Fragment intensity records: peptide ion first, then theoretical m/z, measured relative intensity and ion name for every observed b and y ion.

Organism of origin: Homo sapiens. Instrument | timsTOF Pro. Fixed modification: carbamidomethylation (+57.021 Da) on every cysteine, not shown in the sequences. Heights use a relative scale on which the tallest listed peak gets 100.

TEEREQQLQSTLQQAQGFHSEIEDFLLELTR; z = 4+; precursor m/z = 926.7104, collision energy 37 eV
Mz 276.17 Int 48 y2 / Mz 389.25 Int 37 y3 / Mz 451.20 Int 100 b7++ / Mz 507.75 Int 81 b8++ / Mz 518.29 Int 24 y4 / Mz 571.78 Int 54 b9++ / Mz 631.38 Int 51 y5 / Mz 665.82 Int 51 b11++ / Mz 744.46 Int 60 y6 / Mz 773.34 Int 47 b6
Mz 786.39 Int 35 b13++ / Mz 891.53 Int 34 y7 / Mz 901.40 Int 41 b7 / Mz 903.46 Int 54 y15++ / Mz 967.49 Int 44 y16++ / Mz 1003.00 Int 67 y17++ / Mz 1014.49 Int 51 b8 / Mz 1131.06 Int 47 y19++ / Mz 1281.65 Int 77 y22++

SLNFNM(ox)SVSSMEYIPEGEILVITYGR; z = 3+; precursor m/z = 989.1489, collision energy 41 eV
Mz 315.17 Int 54 b3 / Mz 395.20 Int 100 y3 / Mz 496.25 Int 17 y4 / Mz 576.28 Int 46 b5 / Mz 609.34 Int 49 y5 / Mz 673.87 Int 91 y12++ / Mz 708.40 Int 66 y6 / Mz 723.31 Int 85 b6 / Mz 810.35 Int 59 b7 / Mz 821.49 Int 51 y7
Mz 909.41 Int 33 b8 / Mz 934.57 Int 37 y8 / Mz 996.45 Int 25 b9 / Mz 1063.61 Int 49 y9 / Mz 1083.48 Int 71 b10 / Mz 1120.64 Int 22 y10 / Mz 1214.52 Int 66 b11 / Mz 1346.73 Int 29 y12

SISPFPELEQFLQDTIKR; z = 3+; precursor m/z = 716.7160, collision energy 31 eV
Mz 288.16 Int 82 b3 / Mz 695.89 Int 43 y11++ / Mz 760.43 Int 32 y6 / Mz 808.94 Int 51 y13++ / Mz 882.47 Int 48 y14++ / Mz 931.00 Int 100 y15++ / Mz 974.51 Int 52 y16++

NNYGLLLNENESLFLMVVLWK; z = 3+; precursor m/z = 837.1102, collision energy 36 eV
Mz 545.34 Int 100 y4 / Mz 644.41 Int 57 y5 / Mz 675.35 Int 54 b6 / Mz 1035.61 Int 35 y8 / Mz 1059.59 Int 81 y18++ / Mz 1274.60 Int 42 b11 / Mz 1474.72 Int 8 b13